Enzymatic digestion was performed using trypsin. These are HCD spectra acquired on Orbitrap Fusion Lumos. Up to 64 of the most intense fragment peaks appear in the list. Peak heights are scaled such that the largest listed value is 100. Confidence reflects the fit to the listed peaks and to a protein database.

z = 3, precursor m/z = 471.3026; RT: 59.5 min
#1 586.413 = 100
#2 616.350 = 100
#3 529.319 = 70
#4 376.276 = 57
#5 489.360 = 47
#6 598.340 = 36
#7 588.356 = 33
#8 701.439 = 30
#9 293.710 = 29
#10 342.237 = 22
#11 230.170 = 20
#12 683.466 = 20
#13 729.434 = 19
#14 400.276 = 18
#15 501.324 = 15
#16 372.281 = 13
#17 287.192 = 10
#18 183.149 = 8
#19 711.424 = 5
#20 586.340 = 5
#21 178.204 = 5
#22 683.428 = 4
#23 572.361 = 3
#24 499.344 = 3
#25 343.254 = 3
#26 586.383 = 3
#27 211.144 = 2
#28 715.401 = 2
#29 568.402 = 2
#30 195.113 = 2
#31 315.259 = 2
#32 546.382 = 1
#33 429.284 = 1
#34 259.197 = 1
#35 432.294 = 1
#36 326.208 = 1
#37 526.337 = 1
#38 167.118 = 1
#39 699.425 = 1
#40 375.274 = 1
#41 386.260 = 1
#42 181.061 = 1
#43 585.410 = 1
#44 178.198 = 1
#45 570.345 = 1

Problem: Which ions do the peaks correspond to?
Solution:
376.276,y1+
489.360,y2+
586.413,y3+
293.710,y3++
683.466,y4+
342.237,y4++
287.192,b1+
400.276,b2+
529.319,b3+
616.350,b4+
729.434,b5+
568.402,y3-H2O+
598.340,b4-H2O+
711.424,b5-H2O+
259.197,a1+
372.281,a2+
501.324,a3+
588.356,a4+
701.439,a5+
167.118,internal PP-CO
183.149,internal LP-CO
195.113,internal PP
211.144,internal LP
230.170,cleaved tag

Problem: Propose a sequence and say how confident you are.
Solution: [TMT6plex]-GLESLPPLK[TMT6plex]
Reliability: 0.99

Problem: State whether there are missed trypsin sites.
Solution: Zero missed sites.

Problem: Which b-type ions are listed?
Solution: b1, b2, b3, b4 and b5.

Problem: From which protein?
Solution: Methionine--tRNA ligase, cytoplasmic (Mars1, Q68FL6), residues 245 to 253.